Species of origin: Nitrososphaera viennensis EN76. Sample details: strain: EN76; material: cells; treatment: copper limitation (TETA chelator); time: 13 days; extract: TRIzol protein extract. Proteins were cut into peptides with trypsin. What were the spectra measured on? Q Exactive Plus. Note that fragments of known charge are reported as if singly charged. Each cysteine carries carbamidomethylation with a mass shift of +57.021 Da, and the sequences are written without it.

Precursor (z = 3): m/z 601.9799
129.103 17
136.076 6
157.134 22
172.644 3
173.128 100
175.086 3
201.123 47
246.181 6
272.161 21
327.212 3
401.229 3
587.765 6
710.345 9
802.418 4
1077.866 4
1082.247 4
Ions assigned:
246.181,y2 +VK
710.345,y12++
802.418,y14++ +AI
201.123,b2 +SI
272.161,b3 +A
129.103,y1-H2O
173.128,a2
327.212,internal RAV
136.076,imm. Y
Ranked matches:
  SIAIYSDEDTRAVHVK, high, 90%
Mods: none
Molecular formula: C78H126N22O27
Error: +0.9 ppm
Share of listed intensity explained: 83%
Cleavages seen: 4 of 15
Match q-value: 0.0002
Taxon: Nitrososphaera viennensis